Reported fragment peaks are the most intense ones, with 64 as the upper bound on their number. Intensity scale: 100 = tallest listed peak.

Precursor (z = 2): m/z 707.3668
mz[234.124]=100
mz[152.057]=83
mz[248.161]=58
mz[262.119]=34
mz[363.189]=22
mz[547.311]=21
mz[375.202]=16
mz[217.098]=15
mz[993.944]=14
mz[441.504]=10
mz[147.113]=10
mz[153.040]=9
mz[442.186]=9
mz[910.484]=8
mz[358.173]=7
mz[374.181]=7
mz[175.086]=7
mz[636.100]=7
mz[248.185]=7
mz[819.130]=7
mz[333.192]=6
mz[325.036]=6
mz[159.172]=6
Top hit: NFLESYLAIN(deam)TK
Est. probability: 0.99
Alternative assignments: none
Elemental formula: C65H100N14O21 | Explained intensity: 59% | Cleavages seen: 7 of 11 | Protein's organism: Caenorhabditis elegans
Peak annotations:
mz[234.124]=100 <a2>
mz[152.057]=83 <?>
mz[248.161]=58 <y2>
mz[262.119]=34 <b2>
mz[363.189]=22 <y3>
mz[547.311]=21 <y5>
mz[375.202]=16 <b3>
mz[217.098]=15 <?>
mz[993.944]=14 <?>
mz[441.504]=10 <?>
mz[147.113]=10 <y1>
mz[153.040]=9 <?>
mz[442.186]=9 <?>
mz[910.484]=8 <y8>
mz[358.173]=7 <b3-NH3>
mz[374.181]=7 <?>
mz[175.086]=7 <?>
mz[636.100]=7 <?>
mz[248.185]=7 <?>
mz[819.130]=7 <?>
mz[333.192]=6 <?>
mz[325.036]=6 <?>
mz[159.172]=6 <?>

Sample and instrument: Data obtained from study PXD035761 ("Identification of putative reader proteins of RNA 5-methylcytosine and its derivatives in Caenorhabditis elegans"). The sample was taken from Caenorhabditis elegans. Recorded for this sample: material: whole worm lysate, RNA bait pulldown; time: gravid adult; medium: NGM plates with E. coli HB101. The proteins were cleaved with trypsin. The measurements were made on Q Exactive. The peak lists were processed by MaxQuant, which moves fragments of known charge to their 1+ m/z.